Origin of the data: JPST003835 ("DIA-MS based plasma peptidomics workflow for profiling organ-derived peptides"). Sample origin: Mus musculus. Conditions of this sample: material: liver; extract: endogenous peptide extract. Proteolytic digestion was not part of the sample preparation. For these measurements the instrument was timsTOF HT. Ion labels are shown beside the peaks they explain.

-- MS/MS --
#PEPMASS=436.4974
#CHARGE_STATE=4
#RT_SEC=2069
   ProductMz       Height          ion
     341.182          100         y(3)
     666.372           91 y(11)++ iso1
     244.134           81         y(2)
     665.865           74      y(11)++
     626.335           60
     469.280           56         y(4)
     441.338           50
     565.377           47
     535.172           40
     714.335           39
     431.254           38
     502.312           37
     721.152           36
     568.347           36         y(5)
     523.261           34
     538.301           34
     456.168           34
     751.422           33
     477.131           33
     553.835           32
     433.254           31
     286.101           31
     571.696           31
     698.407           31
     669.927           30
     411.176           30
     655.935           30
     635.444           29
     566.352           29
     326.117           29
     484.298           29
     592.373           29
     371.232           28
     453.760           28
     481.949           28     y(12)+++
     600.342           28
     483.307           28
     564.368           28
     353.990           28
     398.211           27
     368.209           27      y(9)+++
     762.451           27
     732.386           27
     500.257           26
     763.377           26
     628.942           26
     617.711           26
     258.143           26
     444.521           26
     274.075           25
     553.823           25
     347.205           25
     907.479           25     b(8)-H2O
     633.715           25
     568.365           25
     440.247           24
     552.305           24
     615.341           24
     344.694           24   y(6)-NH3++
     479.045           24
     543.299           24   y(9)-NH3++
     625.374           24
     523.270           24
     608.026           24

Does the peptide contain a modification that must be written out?
Negative.

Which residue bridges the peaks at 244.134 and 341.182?
Gap: 97.048 | Match: proline (P) | Residue mass: 97.053

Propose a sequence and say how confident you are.
* IEGLDIHFIHVKPPQ, 99%

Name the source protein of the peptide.
Epoxide hydrolase 1 (Ephx1, Q9D379), residues 120 to 134.

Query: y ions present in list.
y2, y3, y4, y5, y9, y11 and y12.